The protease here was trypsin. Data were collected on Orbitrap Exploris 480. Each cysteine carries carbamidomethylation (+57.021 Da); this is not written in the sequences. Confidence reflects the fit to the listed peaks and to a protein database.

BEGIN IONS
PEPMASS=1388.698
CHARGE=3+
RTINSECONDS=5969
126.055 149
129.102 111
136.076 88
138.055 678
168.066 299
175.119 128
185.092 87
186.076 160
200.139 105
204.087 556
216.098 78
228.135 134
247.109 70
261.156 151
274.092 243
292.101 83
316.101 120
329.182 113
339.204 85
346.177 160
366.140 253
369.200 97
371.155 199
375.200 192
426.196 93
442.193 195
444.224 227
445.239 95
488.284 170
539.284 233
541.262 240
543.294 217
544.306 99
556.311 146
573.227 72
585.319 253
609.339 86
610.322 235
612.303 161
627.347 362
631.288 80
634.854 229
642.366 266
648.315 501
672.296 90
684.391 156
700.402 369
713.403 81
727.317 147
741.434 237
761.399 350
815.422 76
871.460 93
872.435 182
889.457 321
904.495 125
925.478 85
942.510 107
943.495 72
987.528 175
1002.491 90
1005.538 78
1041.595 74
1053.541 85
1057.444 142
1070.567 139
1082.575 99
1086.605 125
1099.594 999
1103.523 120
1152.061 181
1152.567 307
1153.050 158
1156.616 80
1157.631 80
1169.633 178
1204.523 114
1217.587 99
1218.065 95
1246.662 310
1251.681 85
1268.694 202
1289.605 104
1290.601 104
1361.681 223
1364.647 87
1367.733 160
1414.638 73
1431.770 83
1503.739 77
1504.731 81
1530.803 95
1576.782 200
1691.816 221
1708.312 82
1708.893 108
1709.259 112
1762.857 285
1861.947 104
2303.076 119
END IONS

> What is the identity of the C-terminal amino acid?
K, that is, lysine.

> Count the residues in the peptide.
38 amino acid residues.

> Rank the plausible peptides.
QVTNLAPFAQVVVYTVMPSGEAVADSQDFPIQLCLNNK (prob. 99%)

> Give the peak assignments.
129.102 y1-H2O
136.076 immonium Y
185.092 int PS
200.139 a2
216.098 int TN
228.135 b2
261.156 y2
329.182 b3
339.204 int PIQ
371.155 int PSGE
375.200 y3
426.196 b4-NH3
442.193 int PSGEA
444.224 int PFAQ
445.239 y7^2
488.284 y4
539.284 b5-NH3
541.262 int PSGEAV
543.294 int PFAQV
556.311 b5
609.339 b6-H2O
610.322 b6-NH3
627.347 b6
631.288 y5-NH3
642.366 int PFAQVV
648.315 y5
761.399 y6
871.460 b8
872.435 y7-NH3
889.457 y7
925.478 b9-NH3
942.510 b9
1053.541 b10-NH3
1070.567 b10
1082.575 y9-NH3
1099.594 y9
1103.523 y20^2
1152.061 y21^2
1152.567 y21^2+i
1169.633 b11
1217.587 y22^2
1246.662 y10
1251.681 b12-NH3
1268.694 b12
1361.681 y11
1576.782 y13
1691.816 y14
1762.857 y15
2303.076 y21

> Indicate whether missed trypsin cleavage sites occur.
There are none.

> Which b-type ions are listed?
b2, b3, b5, b6, b8, b9, b10, b11 and b12.